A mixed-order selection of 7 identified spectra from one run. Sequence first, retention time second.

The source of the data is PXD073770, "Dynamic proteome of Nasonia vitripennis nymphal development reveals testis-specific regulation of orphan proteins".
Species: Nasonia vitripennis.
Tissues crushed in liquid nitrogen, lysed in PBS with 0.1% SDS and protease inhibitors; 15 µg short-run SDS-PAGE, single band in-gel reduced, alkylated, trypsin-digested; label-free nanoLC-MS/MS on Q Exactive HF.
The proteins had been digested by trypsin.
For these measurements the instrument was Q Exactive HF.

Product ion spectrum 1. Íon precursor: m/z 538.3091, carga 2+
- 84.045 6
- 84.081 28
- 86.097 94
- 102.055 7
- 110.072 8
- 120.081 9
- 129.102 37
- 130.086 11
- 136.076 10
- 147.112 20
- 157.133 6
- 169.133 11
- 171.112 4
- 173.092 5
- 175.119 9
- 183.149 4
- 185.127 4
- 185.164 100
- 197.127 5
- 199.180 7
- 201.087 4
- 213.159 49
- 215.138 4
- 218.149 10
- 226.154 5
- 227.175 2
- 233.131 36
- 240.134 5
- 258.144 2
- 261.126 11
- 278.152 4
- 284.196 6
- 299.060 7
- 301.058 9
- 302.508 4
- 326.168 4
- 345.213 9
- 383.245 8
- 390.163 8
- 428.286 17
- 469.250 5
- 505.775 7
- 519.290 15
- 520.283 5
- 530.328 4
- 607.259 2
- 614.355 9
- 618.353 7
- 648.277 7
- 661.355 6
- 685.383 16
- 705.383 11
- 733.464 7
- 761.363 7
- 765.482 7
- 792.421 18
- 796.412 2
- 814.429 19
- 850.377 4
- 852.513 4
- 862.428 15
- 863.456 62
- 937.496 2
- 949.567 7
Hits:
1. LVASSVTAATR (firm, 99%)
Peak assignments: [(86.097, "imm L/I"), (171.112, "internal VA"), (173.092, "internal TA"), (175.119, "y1"), (185.164, "a2"), (213.159, "b2"), (240.134, "internal VAS-H2O"), (258.144, "internal VAS"), (284.196, "b3"), (519.290, "y5"), (618.353, "y6"), (705.383, "y7"), (792.421, "y8"), (863.456, "y9")]
Retention time: 29.0 min

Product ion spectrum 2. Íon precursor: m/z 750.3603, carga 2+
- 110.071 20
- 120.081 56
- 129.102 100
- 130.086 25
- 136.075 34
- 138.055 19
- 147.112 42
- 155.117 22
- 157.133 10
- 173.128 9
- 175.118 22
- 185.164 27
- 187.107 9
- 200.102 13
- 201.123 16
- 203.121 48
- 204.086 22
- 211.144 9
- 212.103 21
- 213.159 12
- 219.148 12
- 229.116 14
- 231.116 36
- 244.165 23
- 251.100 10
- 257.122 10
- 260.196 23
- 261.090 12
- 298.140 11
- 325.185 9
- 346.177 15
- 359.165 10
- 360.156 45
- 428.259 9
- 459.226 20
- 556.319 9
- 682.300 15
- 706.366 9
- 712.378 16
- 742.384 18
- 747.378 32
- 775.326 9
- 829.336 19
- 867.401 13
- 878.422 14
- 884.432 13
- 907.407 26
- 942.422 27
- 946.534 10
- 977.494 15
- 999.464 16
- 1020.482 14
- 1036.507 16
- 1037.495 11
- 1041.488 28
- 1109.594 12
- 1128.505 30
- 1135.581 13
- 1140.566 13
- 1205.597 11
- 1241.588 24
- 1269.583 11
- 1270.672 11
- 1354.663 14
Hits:
1. VMEVVIM(+15.99)YDQEK (firm, 99%)
Peak assignments: [(129.102, "y1-H2O"), (130.086, "y1-NH3"), (136.075, "imm Y"), (147.112, "y1"), (203.121, "a2"), (231.116, "b2"), (360.156, "b3"), (459.226, "b4"), (682.300, "y5"), (829.336, "y6"), (878.422, "y7-CH4SO"), (942.422, "y7"), (977.494, "y8-CH4SO"), (1041.488, "y8"), (1140.566, "y9"), (1205.597, "y10-CH4SO")]
Probable co-eluting peptide: RQWNLADDELLK [z=2] - y2 260.196, b7 884.432, b8 999.464, b9 1128.505, b10 1241.588, b11 1354.663
Retention time: 58.0 min

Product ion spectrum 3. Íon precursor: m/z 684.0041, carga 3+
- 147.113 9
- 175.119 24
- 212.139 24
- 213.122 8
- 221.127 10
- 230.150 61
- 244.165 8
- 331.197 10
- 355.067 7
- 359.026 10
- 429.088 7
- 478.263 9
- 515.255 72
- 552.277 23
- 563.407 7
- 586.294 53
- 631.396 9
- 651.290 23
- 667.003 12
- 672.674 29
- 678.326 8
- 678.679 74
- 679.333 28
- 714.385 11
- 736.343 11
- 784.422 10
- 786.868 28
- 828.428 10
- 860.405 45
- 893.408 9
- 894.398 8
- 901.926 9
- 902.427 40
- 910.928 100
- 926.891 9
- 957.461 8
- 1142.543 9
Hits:
1. TKTFTNSQANENKAPNER (firm, 99%)
Peak assignments: [(175.119, "y1"), (212.139, "b2-H2O"), (213.122, "b2-NH3"), (230.150, "b2"), (331.197, "b3"), (478.263, "b4"), (515.255, "y4"), (586.294, "y5"), (678.326, "prec-NH3^3+"), (679.333, "y12^2+"), (714.385, "y6"), (736.343, "y13^2+"), (786.868, "y14^2+"), (828.428, "y7"), (860.405, "y15^2+"), (901.926, "y16-H2O^2+"), (902.427, "y16-NH3^2+"), (910.928, "y16^2+"), (957.461, "y8"), (1142.543, "y10")]
Retention time: 12.6 min

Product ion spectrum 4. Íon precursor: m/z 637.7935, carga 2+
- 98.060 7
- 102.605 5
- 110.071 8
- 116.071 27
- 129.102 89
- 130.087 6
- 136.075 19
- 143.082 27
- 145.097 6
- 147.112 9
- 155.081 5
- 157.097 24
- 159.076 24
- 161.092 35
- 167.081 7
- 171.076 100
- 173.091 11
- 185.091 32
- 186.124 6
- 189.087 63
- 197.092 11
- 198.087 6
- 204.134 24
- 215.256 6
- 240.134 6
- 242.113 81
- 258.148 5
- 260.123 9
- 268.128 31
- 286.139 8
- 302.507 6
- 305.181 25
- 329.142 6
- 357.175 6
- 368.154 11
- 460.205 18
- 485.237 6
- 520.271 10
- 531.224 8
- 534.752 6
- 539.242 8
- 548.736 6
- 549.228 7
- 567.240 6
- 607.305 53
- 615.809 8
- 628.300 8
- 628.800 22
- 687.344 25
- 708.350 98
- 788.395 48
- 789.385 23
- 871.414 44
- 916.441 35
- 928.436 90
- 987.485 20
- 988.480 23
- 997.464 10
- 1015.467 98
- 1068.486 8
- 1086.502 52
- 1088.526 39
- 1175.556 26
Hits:
1. STASGYTSSQTGK (good, 90%)
Peak assignments: [(129.102, "y1-H2O"), (130.087, "y1-NH3"), (136.075, "imm Y"), (145.097, "internal TA-CO"), (147.112, "y1"), (155.081, "internal TA-H2O"), (159.076, "internal AS"), (161.092, "a2"), (171.076, "b2-H2O"), (173.091, "internal TA"), (186.124, "y2-H2O"), (189.087, "b2"), (204.134, "y2"), (242.113, "b3-H2O"), (260.123, "b3"), (305.181, "y3"), (329.142, "b4-H2O"), (520.271, "y5"), (534.752, "y11-H2O^2+"), (539.242, "a6"), (549.228, "b6-H2O"), (567.240, "b6"), (607.305, "y6"), (708.350, "y7"), (871.414, "y8"), (928.436, "y9"), (997.464, "y10-H2O"), (1015.467, "y10"), (1068.486, "y11-H2O"), (1086.502, "y11")]
Retention time: 11.5 min

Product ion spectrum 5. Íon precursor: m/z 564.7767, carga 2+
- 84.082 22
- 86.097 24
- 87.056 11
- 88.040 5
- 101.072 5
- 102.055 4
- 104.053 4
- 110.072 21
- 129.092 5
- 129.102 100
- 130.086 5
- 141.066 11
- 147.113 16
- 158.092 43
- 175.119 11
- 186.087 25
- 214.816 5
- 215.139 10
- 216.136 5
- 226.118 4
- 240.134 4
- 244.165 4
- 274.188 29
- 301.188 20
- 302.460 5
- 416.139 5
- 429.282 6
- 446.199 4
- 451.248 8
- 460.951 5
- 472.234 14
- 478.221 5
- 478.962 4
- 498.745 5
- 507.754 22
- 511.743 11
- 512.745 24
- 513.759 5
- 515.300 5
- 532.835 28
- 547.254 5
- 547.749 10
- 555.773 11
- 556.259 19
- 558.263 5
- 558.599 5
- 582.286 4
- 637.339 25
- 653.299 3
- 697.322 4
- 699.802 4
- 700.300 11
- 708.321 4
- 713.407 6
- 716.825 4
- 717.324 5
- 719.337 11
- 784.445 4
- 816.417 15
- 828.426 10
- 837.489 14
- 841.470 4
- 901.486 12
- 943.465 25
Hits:
1. NADDFHKGPK (firm, 99%)
Peak assignments: [(84.082, "imm K-NH3"), (87.056, "a1"), (88.040, "imm D"), (110.072, "imm H"), (129.102, "y1-H2O"), (130.086, "y1-NH3"), (147.113, "y1"), (158.092, "a2"), (186.087, "b2"), (244.165, "y2"), (301.188, "y3"), (416.139, "b4"), (429.282, "y4"), (472.234, "y8^2+"), (498.745, "y9-H2O^2+"), (507.754, "y9^2+"), (555.773, "prec-H2O^2+"), (556.259, "prec-NH3^2+"), (713.407, "y6"), (828.426, "y7"), (943.465, "y8")]
Retention time: 8.1 min

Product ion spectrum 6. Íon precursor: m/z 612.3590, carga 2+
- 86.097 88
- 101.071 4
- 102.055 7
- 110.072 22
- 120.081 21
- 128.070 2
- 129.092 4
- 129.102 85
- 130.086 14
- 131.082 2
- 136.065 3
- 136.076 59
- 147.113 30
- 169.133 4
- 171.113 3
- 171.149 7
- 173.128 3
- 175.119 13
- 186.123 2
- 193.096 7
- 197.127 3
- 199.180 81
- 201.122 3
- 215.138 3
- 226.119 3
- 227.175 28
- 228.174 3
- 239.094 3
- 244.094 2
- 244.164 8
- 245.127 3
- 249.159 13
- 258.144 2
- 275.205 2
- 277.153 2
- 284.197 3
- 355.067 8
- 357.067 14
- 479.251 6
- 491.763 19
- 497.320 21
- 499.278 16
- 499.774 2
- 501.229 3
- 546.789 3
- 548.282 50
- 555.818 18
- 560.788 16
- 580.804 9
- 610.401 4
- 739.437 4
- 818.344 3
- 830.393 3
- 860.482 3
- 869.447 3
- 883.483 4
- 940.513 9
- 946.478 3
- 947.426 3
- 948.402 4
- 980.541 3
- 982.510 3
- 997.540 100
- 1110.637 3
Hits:
1. IIGGGSEIPRPK (firm, 99%)
Peak assignments: [(86.097, "imm L/I"), (102.055, "imm E"), (129.102, "y1-H2O"), (130.086, "y1-NH3"), (147.113, "y1"), (171.113, "internal IG"), (199.180, "a2"), (227.175, "b2"), (244.164, "y2"), (284.197, "b3"), (497.320, "y4"), (499.278, "y10^2+"), (555.818, "y11^2+"), (610.401, "y5"), (739.437, "y6"), (883.483, "y8"), (940.513, "y9"), (980.541, "b10"), (997.540, "y10"), (1110.637, "y11")]
Retention time: 30.6 min

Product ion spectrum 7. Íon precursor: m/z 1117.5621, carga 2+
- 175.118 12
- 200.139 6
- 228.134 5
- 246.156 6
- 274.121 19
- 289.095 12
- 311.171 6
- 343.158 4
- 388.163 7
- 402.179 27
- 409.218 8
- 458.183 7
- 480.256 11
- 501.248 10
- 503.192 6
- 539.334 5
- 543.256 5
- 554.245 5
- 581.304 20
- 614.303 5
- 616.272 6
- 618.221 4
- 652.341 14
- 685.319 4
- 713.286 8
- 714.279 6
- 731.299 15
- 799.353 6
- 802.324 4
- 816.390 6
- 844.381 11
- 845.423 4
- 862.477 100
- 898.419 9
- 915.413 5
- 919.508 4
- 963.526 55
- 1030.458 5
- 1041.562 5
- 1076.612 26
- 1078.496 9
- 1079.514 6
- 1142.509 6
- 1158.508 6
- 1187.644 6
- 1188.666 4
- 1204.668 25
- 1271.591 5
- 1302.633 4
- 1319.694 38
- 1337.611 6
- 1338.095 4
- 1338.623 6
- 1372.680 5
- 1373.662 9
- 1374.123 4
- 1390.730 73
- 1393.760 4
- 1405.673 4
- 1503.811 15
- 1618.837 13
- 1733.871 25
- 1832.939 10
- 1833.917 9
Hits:
1. LC(+57.02)QVDDIADQLTPLATAYAR (firm, 99%)
Peak assignments: [(175.118, "y1"), (200.139, "internal QV-CO"), (228.134, "internal QV"), (246.156, "y2"), (274.121, "b2"), (289.095, "internal C(+57.02)Q"), (343.158, "internal QVD"), (388.163, "internal C(+57.02)QV"), (402.179, "b3"), (409.218, "y3"), (480.256, "y4"), (501.248, "b4"), (503.192, "internal C(+57.02)QVD"), (581.304, "y5"), (616.272, "b5"), (652.341, "y6"), (713.286, "b6-H2O"), (714.279, "b6-NH3"), (731.299, "b6"), (816.390, "a7"), (844.381, "b7"), (862.477, "y8"), (963.526, "y9"), (1030.458, "b9"), (1076.612, "y10"), (1158.508, "b10"), (1187.644, "y11-NH3"), (1204.668, "y11"), (1271.591, "b11"), (1319.694, "y12"), (1390.730, "y13"), (1503.811, "y14"), (1618.837, "y15"), (1733.871, "y16"), (1832.939, "y17")]
Retention time: 83.1 min